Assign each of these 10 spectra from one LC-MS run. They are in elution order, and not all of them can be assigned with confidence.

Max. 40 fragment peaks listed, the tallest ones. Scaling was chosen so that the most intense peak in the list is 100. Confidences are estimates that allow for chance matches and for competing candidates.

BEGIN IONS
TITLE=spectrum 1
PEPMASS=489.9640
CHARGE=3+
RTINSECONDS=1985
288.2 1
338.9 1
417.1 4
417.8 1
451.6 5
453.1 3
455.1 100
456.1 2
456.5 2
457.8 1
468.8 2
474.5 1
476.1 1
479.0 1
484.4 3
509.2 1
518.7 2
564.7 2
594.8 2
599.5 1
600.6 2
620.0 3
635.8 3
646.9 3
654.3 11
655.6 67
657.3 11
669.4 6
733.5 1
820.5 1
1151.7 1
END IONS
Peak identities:
451.6: y1
564.7: y2
635.8: y3
453.1: b5^2
484.4: parent-H2O^3
Possible peptides:
* [TMTpro]-NREEAIK[TMTpro]: 65%

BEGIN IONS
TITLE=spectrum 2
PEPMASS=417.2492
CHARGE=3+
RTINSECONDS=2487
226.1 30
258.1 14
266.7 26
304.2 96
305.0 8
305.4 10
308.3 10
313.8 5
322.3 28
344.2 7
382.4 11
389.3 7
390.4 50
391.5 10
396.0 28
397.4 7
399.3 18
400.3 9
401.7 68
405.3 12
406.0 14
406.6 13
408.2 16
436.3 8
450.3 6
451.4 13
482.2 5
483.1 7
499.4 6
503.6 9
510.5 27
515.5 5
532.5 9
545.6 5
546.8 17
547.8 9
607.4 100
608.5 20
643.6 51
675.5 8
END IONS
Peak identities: no assignments
Possible peptides: no reliable match

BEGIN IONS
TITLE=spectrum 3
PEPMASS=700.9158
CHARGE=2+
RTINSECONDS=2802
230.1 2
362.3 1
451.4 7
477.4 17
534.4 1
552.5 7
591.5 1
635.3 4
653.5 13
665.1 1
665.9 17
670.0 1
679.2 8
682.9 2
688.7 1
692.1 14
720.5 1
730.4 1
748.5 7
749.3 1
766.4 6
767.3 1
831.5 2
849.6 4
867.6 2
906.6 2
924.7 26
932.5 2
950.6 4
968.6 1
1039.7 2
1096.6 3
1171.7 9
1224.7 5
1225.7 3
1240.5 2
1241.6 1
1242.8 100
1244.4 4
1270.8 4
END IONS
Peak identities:
451.4: y1
552.5: y2
653.5: y3
766.4: y4
635.3: b3
748.5: b4
849.6: b5
730.4: b4-H2O
831.5: b5-H2O
932.5: b6-H2O
692.1: parent-H2O^2
749.3: b4 M+1
767.3: y4 M+1
Possible peptides:
* [TMTpro]-ENSITTK[TMTpro]: 70%

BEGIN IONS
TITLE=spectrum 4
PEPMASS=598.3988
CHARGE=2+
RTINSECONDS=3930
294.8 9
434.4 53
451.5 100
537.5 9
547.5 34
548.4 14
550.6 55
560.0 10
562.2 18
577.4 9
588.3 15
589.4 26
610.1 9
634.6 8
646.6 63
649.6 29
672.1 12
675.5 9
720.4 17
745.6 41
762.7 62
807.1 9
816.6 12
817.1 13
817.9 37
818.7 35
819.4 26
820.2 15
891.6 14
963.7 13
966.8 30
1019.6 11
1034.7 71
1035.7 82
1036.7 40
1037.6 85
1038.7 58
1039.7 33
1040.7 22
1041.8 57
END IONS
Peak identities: no assignments
Possible peptides: no peptide assigned

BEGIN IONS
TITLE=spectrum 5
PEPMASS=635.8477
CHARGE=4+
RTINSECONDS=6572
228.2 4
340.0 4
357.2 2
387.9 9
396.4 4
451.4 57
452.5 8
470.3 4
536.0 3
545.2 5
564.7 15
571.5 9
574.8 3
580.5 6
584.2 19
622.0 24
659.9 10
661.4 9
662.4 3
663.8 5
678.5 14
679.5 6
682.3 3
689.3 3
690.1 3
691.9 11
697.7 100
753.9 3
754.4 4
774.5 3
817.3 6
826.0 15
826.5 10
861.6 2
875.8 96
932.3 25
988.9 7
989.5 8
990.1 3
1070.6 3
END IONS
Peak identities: no assignments
Possible peptides: no reliable match

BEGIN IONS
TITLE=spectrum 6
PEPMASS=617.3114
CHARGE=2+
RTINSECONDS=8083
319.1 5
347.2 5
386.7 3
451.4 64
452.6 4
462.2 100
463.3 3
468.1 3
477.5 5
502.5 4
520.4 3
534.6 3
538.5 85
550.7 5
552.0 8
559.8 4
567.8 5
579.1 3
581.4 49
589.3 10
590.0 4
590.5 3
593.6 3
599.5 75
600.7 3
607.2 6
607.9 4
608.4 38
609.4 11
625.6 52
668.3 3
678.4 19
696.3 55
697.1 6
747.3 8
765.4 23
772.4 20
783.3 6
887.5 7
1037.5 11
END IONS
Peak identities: no assignments
Possible peptides: unassigned

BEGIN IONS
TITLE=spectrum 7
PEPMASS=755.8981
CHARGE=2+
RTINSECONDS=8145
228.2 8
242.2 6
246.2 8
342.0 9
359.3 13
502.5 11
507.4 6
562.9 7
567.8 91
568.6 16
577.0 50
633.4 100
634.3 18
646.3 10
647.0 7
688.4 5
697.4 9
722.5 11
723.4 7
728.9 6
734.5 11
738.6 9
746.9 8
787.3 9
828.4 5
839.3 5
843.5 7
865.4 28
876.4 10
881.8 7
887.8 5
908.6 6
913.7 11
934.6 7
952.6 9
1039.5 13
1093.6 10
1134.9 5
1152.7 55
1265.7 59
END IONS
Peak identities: no assignments
Possible peptides: not identified

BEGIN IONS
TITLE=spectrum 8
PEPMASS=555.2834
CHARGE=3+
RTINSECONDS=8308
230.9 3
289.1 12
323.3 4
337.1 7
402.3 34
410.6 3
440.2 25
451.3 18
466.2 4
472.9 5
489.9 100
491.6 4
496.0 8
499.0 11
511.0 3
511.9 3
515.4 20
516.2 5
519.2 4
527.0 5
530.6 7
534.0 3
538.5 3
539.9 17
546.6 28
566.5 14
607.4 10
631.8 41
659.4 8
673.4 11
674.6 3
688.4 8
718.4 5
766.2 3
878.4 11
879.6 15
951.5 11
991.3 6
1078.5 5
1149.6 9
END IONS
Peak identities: no assignments
Possible peptides: not identified

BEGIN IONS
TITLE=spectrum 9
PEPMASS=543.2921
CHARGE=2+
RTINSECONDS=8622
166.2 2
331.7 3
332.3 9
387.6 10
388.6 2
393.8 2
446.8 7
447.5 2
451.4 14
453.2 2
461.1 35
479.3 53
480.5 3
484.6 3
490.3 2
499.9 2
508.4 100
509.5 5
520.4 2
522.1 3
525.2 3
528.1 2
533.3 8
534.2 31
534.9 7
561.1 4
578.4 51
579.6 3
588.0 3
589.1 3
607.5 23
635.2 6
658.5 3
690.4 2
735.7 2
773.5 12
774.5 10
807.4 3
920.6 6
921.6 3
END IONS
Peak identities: no assignments
Possible peptides: unassigned

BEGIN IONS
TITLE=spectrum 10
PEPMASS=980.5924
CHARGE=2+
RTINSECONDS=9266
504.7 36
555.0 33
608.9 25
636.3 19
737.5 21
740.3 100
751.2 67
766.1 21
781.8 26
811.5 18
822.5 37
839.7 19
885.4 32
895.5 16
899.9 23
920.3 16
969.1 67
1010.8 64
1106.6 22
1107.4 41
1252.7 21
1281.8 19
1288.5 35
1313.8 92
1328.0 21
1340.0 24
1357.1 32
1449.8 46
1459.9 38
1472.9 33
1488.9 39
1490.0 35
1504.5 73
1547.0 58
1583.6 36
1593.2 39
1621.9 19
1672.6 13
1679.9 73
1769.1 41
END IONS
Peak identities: no assignments
Possible peptides: none found

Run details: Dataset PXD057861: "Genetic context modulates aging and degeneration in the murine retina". Species sampled: Mus musculus. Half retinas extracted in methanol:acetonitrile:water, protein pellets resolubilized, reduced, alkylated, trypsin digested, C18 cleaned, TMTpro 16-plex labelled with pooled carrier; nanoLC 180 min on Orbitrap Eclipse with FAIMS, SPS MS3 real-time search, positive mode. Sample details: material: retina; mixed conditions: nine mouse strains at 4, 12 and 18 months, both sexes, plus pooled carrier channel. The protein sample was treated with trypsin for digestion. Fragmentation: CID; instrument: Orbitrap Eclipse. MS2 resolution: low (0.5 m/z tolerance).